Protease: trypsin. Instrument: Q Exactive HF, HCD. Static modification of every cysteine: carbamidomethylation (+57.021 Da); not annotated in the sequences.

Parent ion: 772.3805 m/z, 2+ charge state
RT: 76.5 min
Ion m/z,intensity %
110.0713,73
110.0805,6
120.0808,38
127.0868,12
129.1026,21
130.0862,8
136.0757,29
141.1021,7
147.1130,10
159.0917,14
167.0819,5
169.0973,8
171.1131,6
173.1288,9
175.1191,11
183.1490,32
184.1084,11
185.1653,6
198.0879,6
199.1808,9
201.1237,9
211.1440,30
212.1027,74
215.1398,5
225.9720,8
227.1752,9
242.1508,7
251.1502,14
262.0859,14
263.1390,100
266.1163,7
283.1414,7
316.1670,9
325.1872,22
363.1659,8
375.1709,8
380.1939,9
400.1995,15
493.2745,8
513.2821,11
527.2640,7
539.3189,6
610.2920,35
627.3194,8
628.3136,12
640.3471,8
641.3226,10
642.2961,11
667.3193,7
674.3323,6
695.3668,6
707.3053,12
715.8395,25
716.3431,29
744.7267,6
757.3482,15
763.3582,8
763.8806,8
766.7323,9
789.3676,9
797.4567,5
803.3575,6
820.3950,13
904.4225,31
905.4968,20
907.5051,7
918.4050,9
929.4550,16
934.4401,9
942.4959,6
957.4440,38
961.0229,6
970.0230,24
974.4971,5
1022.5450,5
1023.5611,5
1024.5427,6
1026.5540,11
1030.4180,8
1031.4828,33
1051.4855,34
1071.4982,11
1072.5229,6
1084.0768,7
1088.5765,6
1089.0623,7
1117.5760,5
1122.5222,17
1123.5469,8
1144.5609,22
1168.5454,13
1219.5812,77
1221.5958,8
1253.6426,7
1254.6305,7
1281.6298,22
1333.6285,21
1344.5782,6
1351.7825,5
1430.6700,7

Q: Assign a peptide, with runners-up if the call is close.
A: IPNPAFFEDLHPF
Certainty: very strong

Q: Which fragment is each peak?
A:
110.0713 → imm H
120.0808 → imm F
141.1021 → internal-PA-28
169.0973 → internal-PA
183.1490 → a2
184.1084 → internal-PN-28
211.1440 → b2
212.1027 → internal-PN
251.1502 → internal-LH
263.1390 → y2
283.1414 → internal-NPA
316.1670 → internal-PAF
325.1872 → b3
380.1939 → internal-PNPA
400.1995 → y3
493.2745 → b5
513.2821 → y4
527.2640 → internal-PNPAF
610.2920 → y10^2
628.3136 → y5
640.3471 → b6
641.3226 → b11^2
667.3193 → y11^2
674.3323 → internal-PNPAFF
707.3053 → internal-PAFFED
715.8395 → y12^2
716.3431 → y12^2+i
757.3482 → y6
763.8806 → parent-17^2
904.4225 → y7
1031.4828 → b9
1051.4855 → y8
1122.5222 → y9
1144.5609 → b10
1219.5812 → y10
1281.6298 → b11
1333.6285 → y11
1430.6700 → y12

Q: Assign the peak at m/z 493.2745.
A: What appears at m/z 493.2745 is b5, namely the first 5 residues (IPNPA), charge 1+.